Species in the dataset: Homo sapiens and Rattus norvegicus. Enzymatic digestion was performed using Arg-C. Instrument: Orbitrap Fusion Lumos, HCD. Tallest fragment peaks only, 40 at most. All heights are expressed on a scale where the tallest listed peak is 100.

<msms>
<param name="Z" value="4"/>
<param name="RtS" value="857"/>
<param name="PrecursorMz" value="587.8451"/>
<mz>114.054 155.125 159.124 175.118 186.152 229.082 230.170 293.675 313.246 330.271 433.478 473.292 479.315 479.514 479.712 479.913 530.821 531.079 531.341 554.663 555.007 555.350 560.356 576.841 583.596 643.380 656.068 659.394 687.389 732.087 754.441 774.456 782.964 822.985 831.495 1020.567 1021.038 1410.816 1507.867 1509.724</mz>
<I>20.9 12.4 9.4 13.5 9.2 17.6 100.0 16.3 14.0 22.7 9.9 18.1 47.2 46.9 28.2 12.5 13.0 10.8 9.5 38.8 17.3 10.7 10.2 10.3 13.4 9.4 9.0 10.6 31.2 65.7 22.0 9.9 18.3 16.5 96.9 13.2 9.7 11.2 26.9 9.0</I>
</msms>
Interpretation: [Acetyl]-ADK[TMT6plex]TPGGSQK[TMT6plex]ASSK[TMT6plex]TR (0.90)
Elemental formula: C91[13C]12H177N26[15N]3O32
Monoisotopic mass: 2347.3428 Da
Precursor error: +3.6 ppm
Intensity explained: 52%
Backbone bonds with an ion: 7 of 15
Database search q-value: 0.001
Protein: U2 snRNP-associated SURP motif-containing protein (U2SURP, O15042)
Species: Homo sapiens
Measured neutral mass: 2347.351 Da
Fragment matches:
y_1 175.118
y_10 1507.867
y_10(2+) 754.441
y_11(2+) 782.964
y_12(2+) 831.495
y_12(3+) 554.663
y_14(4+) 530.821
b_1 114.054
b_2 229.082
b_3(2+) 293.675
b_4 687.389
y_11-NH3(2+) 774.456
y_12-NH3(2+) 822.985
a_4 659.394
parent-NH3(4+) 583.596
tag ion 230.170